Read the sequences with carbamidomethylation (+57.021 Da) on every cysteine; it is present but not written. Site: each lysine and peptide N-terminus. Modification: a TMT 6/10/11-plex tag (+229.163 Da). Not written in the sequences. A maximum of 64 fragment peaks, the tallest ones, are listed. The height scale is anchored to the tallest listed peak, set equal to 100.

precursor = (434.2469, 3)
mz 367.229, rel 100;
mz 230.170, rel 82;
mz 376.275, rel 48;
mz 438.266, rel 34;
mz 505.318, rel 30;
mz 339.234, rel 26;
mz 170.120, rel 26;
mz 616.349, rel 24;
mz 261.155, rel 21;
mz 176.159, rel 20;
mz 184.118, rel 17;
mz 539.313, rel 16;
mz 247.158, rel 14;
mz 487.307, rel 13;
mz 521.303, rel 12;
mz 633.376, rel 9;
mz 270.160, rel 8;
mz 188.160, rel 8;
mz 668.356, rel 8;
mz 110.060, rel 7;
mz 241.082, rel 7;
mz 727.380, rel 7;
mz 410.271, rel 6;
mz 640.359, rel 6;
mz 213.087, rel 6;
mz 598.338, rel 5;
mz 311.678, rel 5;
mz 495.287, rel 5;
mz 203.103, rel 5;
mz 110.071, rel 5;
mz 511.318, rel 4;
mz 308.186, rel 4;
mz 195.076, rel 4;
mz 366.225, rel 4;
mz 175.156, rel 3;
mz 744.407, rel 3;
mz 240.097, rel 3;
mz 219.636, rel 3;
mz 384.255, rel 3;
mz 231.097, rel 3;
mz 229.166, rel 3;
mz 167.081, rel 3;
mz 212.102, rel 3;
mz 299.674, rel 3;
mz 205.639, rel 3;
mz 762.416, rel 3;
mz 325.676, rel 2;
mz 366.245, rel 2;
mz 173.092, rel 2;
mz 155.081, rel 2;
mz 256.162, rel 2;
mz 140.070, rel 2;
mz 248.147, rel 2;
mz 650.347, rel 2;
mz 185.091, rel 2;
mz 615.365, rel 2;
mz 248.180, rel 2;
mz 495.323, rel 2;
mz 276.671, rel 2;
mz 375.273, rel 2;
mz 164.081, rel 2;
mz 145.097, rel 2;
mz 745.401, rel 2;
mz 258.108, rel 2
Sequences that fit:
1) HATEQEK (prob. 99%)
PTMs: only the fixed ones
Chemical formula: C50[13C]8H95N13[15N]2O18
Monoisotopic mass: 1299.7189 Da
Precursor mass error: +0.0 ppm
Matched intensity: 77%
Cleavages seen: 6 of 6
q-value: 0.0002
From protein: Dolichyl-diphosphooligosaccharide--protein glycosyltransferase subunit STT3B (STT3B, Q8TCJ2)
Observed mass: 1299.719 Da
Explained peaks: immonium H = 110.07, internal AT-CO = 145.10, internal AT-H2O = 155.08, internal AT = 173.09, b1++ = 184.12, internal TE-CO = 203.10, internal TE-H2O = 213.09, b2++ = 219.64, cleaved tag = 230.17, internal TE = 231.10, internal EQ-H2O = 240.10, internal EQ = 258.11, b3-H2O++ = 261.16, b3++ = 270.16, y3-H2O++ = 308.19, b4-H2O++ = 325.68, a1+ = 339.23, b1+ = 367.23, y1+ = 376.28, a2+ = 410.27, b2+ = 438.27, y2-H2O+ = 487.31, y2+ = 505.32, a3+ = 511.32, b3-H2O+ = 521.30, b3+ = 539.31, y3-H2O+ = 615.37, y3-NH3+ = 616.35, y3+ = 633.38, a4+ = 640.36, b4-H2O+ = 650.35, b4+ = 668.36, y4-H2O+ = 744.41, y4+ = 762.42

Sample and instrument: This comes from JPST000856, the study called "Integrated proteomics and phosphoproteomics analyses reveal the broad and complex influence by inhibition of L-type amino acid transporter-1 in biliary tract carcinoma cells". Sample: Homo sapiens. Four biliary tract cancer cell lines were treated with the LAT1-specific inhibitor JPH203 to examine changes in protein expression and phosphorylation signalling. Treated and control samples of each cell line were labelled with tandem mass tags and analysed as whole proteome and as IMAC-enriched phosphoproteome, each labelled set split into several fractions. Conditions of this sample: strain: KKU-100; material: biliary tract cancer cells; extract: whole proteome. Digestion: trypsin. MS/MS acquired on Q Exactive.